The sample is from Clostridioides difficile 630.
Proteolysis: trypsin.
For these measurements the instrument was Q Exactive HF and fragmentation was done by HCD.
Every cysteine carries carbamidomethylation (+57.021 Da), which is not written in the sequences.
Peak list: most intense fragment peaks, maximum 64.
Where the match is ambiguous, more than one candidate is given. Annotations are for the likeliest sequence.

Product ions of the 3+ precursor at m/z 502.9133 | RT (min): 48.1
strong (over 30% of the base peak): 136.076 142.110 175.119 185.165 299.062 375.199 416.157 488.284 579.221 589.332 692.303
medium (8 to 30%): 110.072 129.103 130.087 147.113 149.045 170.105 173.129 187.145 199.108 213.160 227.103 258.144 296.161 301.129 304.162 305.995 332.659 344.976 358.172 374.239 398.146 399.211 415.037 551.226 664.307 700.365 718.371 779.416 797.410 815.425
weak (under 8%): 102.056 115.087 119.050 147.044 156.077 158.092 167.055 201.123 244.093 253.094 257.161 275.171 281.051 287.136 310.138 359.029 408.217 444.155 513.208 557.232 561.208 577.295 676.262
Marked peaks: imm(E) at 102.056, imm(H) at 110.072, imm(Y) at 136.076, y1-NH3 at 158.092, y1 at 175.119, internal PE-CO at 199.108, internal PE at 227.103, internal DH at 253.094, y2-NH3 at 287.136, internal HY at 301.129, y2 at 304.162, y3-NH3 at 358.172, y3 at 375.199, b3-H2O at 398.146, y7-H2O^2 at 399.211, y7^2 at 408.217, b3 at 416.157, y4 at 488.284, a4 at 551.226, b4-H2O at 561.208, b4 at 579.221, y5 at 589.332, a5 at 664.307, b5 at 692.303, y6-H2O at 700.365, y6 at 718.371, y7-H2O at 797.410, y7 at 815.425
Interpretation: YDHYIPETLAER 99%
Share of listed intensity explained: 57%
Bond coverage: 9 of 11
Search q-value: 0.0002
Protein: GTP pyrophosphokinase (CD630_03450, Q18D82)
Protein positions: 160-171
Organism: Clostridioides difficile
Precursor neutral mass: 1505.718 Da
Residues whose order the peaks leave open: Y1-H3